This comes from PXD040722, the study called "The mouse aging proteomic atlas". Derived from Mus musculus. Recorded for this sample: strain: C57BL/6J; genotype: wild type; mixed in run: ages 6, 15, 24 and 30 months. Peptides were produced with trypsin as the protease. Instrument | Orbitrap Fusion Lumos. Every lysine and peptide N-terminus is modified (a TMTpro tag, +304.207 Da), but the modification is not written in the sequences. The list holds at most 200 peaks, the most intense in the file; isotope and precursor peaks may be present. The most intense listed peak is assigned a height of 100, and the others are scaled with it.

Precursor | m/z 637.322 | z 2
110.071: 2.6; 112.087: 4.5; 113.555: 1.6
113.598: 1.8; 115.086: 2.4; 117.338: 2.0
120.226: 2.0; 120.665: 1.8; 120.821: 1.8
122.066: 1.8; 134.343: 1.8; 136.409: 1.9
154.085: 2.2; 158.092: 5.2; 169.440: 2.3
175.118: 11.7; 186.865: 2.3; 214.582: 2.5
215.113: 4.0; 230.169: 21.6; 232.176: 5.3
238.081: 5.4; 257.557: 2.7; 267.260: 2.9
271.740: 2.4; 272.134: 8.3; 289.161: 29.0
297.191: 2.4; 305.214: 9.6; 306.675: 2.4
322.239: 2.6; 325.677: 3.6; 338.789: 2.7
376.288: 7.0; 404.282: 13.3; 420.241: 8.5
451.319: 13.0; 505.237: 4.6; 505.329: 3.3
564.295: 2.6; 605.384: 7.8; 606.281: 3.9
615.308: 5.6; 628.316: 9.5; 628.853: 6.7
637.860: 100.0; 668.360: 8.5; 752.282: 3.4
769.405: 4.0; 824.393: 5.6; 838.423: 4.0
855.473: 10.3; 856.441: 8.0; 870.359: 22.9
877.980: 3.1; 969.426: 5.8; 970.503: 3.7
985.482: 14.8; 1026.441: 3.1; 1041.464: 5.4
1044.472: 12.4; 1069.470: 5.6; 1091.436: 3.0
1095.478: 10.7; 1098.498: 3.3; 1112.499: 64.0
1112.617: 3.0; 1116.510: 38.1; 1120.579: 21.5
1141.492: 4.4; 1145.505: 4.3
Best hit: VTM[Dioxidation]TSEGGR
Match confidence: strong, 90%
Mods: dioxidation on M3
Calculated mass: 1272.6305 Da
Cleavages seen: 7 of 8
Source protein: Basement membrane-specific heparan sulfate proteoglycan core protein (Hspg2, Q05793)
Location: 453-461
Species: Mus musculus
Fragment annotation: 112.087 is Imm-R-NH3 | 158.092 is y1-NH3+ | 175.118 is y1+ | 215.113 is y2-NH3+ | 272.134 is y3-NH3+ | 289.161 is y3+ | 305.214 is intact tag | 376.288 is a1+ | 404.282 is b1+ | 505.237 is y5+ | 505.329 is b2+ | 606.281 is y6+ | 628.316 is prec-H2O++ | 668.360 is b3+ | 752.282 is y7-NH3+ | 769.405 is b4+ | 838.423 is b5-H2O+ | 856.441 is b5+ | 870.359 is y8+ | 985.482 is b6+